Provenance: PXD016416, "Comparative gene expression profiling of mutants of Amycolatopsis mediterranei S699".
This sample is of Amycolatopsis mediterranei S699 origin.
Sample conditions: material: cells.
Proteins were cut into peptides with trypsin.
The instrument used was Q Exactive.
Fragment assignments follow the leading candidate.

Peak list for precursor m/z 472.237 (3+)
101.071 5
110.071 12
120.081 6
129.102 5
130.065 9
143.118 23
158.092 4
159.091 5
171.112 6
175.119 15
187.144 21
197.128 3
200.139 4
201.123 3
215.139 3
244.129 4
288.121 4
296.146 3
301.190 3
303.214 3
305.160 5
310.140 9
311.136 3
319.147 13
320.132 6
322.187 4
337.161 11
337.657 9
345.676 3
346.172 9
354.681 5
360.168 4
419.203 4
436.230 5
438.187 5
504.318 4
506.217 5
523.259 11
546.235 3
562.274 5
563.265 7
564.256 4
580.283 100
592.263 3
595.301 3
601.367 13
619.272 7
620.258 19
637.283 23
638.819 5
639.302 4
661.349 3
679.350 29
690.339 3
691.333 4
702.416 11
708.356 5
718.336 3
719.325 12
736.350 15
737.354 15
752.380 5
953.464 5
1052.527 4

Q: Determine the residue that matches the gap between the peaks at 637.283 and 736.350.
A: A difference of 99.067 is observed; it matches valine (V), residue mass 99.068.

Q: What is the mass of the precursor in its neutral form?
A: The neutral mass is 1413.689 Da, from (m/z − 1.00728) × 3.

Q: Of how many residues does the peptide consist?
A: Residues: 12.

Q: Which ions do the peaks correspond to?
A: 175.12 -> y1 +R, 322.19 -> y2 +F, 436.23 -> y3 +N, 523.26 -> y4 +S, 580.28 -> y5 +G, 679.35 -> y6 +V, 337.16 -> b3 +QAH, 637.28 -> b5 +WN, 319.15 -> b5(2+), 736.35 -> b6 +V, 158.09 -> y1-17, 305.16 -> y2-17, 419.20 -> y3-17, 562.27 -> y5-18, 320.13 -> b3-17, 506.22 -> b4-17, 619.27 -> b5-18, 620.26 -> b5-17, 310.14 -> b5-18(2+), 718.34 -> b6-18, 719.33 -> b6-17, 360.17 -> b6-17(2+), 101.07 -> a1, 708.36 -> a6, 244.13 -> internal-VGS, 438.19 -> internal-HWN, 110.07 -> imm(H), 120.08 -> imm(F), 159.09 -> imm(W)

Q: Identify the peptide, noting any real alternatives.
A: QAHWNVVGSNFR, probability 0.99